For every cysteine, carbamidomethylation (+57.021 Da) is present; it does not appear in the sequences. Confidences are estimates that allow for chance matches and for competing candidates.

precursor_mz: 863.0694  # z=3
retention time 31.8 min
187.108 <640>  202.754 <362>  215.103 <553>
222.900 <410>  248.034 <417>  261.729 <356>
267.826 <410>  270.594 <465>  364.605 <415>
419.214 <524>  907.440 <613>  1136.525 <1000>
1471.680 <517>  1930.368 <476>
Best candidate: DVTPM[Oxidation]DVDDDDPEKKAAAAAGAAAAR
Conf.: 0.60
Other possibilities: none of these - 0.40
Labelled peaks: 187.108 [a2]; 215.103 [b2]; 907.440 [y19 2+]; 1136.525 [y23 2+]

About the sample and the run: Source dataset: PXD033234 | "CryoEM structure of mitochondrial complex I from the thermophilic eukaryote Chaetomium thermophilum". Origin (species): Thermochaetoides thermophila. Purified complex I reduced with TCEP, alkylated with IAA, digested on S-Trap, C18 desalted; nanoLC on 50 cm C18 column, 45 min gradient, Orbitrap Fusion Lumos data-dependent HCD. Recorded for this sample: material: purified mitochondrial complex I. The proteins underwent trypsin digestion. How were the spectra acquired? On Orbitrap Fusion Lumos, using HCD.